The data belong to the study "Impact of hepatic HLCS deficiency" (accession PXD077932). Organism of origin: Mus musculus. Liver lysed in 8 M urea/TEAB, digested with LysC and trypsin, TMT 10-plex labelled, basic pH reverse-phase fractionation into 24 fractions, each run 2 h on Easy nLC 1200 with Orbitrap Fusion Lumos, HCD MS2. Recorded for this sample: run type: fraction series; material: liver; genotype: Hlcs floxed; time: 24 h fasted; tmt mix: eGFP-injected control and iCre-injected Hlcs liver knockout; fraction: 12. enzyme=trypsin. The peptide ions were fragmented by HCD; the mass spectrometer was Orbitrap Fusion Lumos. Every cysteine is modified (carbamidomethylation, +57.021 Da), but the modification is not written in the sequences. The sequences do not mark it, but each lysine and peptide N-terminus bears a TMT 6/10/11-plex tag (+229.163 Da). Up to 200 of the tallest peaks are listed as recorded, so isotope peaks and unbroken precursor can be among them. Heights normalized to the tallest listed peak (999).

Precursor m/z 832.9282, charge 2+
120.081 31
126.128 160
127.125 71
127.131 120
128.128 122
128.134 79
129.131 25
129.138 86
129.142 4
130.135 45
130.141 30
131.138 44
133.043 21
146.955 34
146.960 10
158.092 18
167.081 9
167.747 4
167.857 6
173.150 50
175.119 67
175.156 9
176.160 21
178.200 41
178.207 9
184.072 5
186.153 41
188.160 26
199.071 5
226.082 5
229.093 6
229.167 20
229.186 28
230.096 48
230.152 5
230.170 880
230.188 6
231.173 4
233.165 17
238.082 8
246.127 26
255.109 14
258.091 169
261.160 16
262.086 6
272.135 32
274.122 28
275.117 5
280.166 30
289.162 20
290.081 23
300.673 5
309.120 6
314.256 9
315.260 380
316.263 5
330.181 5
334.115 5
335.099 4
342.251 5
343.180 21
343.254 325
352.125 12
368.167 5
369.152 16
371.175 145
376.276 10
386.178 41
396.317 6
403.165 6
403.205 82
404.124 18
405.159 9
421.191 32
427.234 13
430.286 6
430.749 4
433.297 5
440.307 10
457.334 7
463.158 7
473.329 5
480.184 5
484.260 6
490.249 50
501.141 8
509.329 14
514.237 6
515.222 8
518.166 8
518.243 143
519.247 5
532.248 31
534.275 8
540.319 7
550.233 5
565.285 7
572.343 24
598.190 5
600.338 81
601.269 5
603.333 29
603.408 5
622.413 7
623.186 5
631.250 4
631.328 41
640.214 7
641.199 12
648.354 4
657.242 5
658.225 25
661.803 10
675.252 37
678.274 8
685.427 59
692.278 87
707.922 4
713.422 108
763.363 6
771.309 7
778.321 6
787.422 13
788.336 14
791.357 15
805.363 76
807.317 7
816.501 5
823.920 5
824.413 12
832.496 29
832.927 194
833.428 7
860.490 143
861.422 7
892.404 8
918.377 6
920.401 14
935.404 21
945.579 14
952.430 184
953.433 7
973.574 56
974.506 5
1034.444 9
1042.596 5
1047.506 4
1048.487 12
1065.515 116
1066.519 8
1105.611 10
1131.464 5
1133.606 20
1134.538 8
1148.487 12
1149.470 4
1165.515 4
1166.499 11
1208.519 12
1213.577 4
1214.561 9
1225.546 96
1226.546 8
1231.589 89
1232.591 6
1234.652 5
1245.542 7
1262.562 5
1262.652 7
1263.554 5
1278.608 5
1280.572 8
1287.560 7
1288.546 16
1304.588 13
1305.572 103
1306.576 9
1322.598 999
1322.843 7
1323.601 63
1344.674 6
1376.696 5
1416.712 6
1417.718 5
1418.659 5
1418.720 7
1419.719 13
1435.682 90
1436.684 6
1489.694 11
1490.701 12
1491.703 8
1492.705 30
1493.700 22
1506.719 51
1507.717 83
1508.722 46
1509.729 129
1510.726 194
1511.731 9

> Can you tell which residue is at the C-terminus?
The residue is arginine (R).

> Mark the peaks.
y10 (1322.598); whole tag (230.170); a1 (315.260); b1 (343.254); prec++ (832.927); y7 (952.430); PC internal (258.091); reporter ion (126.128); PCI internal (371.175); PCIF internal (518.243); b5 (860.490); reporter ion (128.128); reporter ion (127.131); y8 (1065.515); b4 (713.422); y10-NH3 (1305.572); y9 (1225.546); y5 (692.278); reporter ion (129.138); y3 (403.205); b3 (600.338); reporter ion (128.134); y6 (805.363); reporter ion (127.125); y1 (175.119); y10 M+1 (1323.601); a4 (685.427); b6 (973.574); PC-CO internal (230.096); reporter ion (130.135); reporter ion (131.138); PCIFI internal (631.328); y3-NH3 (386.178); y5-NH3 (675.252); CIF internal (421.191); y2-NH3 (272.135); y4 (532.248); imm F (120.081); reporter ion (130.141); a5 (832.496); CI internal (274.122); CI-CO internal (246.127); reporter ion (129.131); a3 (572.343); CE internal (290.081); y7-NH3 (935.404); imm C(cam) (133.043); y2 (289.162); b7 (1133.606); CEN internal (404.124); y1-NH3 (158.092); IF-CO internal (233.165); IF internal (261.160); PCIFIC internal (791.357); a6 (945.579); y6-NH3 (788.336); y10-H2O (1304.588); y9-NH3 (1208.519); prec-NH3++ (824.413); y8-NH3 (1048.487); y10++ (661.803); b2 (440.307); a7 (1105.611); y10-NH3 M+1 (1306.576); CENN internal (518.166); y8 M+1 (1066.519); y4-NH3 (515.222); CIFI internal (534.275); y9 M+1 (1226.546); b8 (1262.652); prec++ M+1 (833.428); y7 M+1 (953.433); CE-CO internal (262.086); y4-H2O (514.237); ICE internal (403.165); NN internal (229.093); a8 (1234.652); b9 (1376.696); FICE internal (550.233); PCIF internal M+1 (519.247); prec-H2O++ (823.920); a1 M+1 (316.263); whole tag M+1 (231.173); y8-H2O (1047.506); reporter ion (129.142)

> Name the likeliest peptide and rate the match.
LPCIFICENNR - 0.99

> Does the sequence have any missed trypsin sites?
No.

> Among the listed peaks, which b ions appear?
b1, b2, b3, b4, b5, b6, b7, b8 and b9.

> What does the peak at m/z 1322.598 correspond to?
m/z: 1322.598 | Ion: y10 | Description: the last 10 residues (PCIFICENNR), charge 1+